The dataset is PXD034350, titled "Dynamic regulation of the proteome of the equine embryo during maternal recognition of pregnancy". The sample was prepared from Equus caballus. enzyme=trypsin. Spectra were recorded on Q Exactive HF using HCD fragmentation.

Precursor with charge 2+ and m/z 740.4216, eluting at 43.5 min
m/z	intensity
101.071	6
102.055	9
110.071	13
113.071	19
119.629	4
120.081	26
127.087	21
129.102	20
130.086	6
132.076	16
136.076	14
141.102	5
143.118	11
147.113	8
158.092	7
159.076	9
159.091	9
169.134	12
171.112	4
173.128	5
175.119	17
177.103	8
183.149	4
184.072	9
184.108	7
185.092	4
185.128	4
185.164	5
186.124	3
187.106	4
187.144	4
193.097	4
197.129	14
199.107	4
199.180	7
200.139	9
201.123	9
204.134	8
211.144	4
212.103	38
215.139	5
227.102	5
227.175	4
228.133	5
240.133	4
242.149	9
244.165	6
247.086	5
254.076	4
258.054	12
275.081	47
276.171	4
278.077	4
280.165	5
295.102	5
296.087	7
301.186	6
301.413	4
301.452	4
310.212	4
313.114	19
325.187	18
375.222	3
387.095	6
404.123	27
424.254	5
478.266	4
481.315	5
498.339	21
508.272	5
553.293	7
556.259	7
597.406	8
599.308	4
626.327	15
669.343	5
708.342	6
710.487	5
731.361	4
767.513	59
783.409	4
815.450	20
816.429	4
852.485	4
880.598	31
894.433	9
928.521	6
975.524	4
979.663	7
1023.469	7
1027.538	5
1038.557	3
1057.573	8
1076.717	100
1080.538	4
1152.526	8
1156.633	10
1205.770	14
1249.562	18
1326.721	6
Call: NC(+57.02)EPVIGLVPILR
Estimated confidence: very strong, 99%
Other candidates: n/a
Monoisotopic mass: 1478.8279 Da
Share of listed intensity explained: 37%
Cleavages seen: 9 of 12
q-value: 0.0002
Stretches of unproven order: N1-C2, P10-L12
What each peak is: 1076.717 y10 | 767.513 y7 | 275.081 b2 | 880.598 y8 | 404.123 b3 | 498.339 y4 | 175.119 y1 | 1205.770 y11 | 258.054 b2-17 | 102.055 immonium E | 597.406 y5 | 158.092 y1-17 | 979.663 y9 | 387.095 b3-17 | 481.315 y4-17 | 247.086 a2 | 710.487 y6 | 310.212 internal PVI